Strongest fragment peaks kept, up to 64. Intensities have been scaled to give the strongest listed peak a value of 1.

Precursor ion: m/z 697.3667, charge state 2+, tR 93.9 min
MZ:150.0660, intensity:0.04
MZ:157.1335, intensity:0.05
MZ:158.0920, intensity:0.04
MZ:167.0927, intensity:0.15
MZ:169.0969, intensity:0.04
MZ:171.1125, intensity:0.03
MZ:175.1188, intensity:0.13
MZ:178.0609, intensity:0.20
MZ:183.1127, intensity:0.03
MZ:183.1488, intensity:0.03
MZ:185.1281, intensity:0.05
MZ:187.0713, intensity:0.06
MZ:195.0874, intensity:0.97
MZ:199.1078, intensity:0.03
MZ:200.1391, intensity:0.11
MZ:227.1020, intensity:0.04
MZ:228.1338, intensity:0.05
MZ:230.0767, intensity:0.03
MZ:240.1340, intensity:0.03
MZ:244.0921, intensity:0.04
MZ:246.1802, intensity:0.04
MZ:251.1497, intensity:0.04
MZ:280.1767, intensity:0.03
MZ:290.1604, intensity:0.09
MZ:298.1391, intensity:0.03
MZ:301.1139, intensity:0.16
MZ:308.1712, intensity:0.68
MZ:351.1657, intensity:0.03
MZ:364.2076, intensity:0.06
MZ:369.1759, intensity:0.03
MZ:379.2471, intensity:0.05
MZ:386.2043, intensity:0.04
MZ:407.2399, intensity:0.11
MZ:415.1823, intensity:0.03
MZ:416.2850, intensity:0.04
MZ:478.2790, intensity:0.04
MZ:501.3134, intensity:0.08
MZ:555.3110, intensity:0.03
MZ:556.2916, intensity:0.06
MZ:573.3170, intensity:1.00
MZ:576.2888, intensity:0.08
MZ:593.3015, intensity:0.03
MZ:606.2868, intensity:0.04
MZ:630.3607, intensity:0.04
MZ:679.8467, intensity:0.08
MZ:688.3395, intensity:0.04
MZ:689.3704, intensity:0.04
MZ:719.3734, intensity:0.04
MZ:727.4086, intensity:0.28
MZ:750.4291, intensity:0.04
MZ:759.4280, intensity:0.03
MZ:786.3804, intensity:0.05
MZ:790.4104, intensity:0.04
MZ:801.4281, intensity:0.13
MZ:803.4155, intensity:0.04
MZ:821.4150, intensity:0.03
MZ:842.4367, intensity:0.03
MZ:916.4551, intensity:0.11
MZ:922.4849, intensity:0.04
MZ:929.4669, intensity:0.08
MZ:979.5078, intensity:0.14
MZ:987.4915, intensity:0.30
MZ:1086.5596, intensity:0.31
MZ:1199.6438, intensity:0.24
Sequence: GHLVADLDPLGMR, probability 99%
PTMs: none; Elemental formula: C60H100N18O18S; Mass error: +0.3 ppm; Share of listed intensity explained: 66%; Cleavages seen: 8 of 12; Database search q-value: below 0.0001; Stretches of unproven order: G1-H2, P9-M12
Fragment assignments:
573.3170  y5
195.0874  b2
308.1712  b3
1086.5596  y10
987.4915  y9
1199.6438  y11
167.0927  a2
175.1188  y1
801.4281  y7
407.2399  b4
916.4551  y8
290.1604  b3-H2O
187.0713  int AD
556.2916  y5-NH3
379.2471  a4
478.2790  b5
251.1497  int HL
688.3395  y6
158.0920  y1-NH3
280.1767  a3
415.1823  int ADLD
171.1125  int VA
593.3015  b6
821.4150  b8
Probable co-eluting peptide: IAPEHLELC(+57.02)VSDPEALAAR (3+), giving b2 185.1281, y5 501.3134, y6 630.3607, y7 727.4086, b7 790.4104, y8 842.4367, y9 929.4669

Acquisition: Organisms in this study: Alteromonas macleodii and Ruegeria pomeroyi DSS-3. Recorded for this sample: strain: DSS-3; material: cells; medium: acetate. Proteins were proteolysed with trypsin. Mass spectrometer: Orbitrap Fusion.